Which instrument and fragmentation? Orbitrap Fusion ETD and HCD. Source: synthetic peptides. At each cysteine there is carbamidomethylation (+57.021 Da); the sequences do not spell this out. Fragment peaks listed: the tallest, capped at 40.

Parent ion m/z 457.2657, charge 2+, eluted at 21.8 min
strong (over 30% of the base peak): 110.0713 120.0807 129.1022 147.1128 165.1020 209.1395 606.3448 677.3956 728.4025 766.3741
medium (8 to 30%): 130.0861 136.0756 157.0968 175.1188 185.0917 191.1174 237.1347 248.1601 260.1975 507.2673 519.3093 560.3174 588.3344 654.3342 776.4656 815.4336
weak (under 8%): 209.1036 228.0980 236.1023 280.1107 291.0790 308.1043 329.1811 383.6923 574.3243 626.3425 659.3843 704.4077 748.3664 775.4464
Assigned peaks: 147.1128 y(1), 260.1975 y(2), 677.3956 y(6), 776.4656 y(7), 237.1347 b(2), 507.2673 b(5), 654.3342 b(6), 129.1022 y(1)-H2O, 130.0861 y(1)-NH3, 209.1395 a(2), 626.3425 a(6), 110.0713 H immonium, 120.0807 F immonium
Peptide: HVAQAFLK [high]
Modifications: none
Intensity explained: 51%
Backbone bonds with an ion: 5 of 7
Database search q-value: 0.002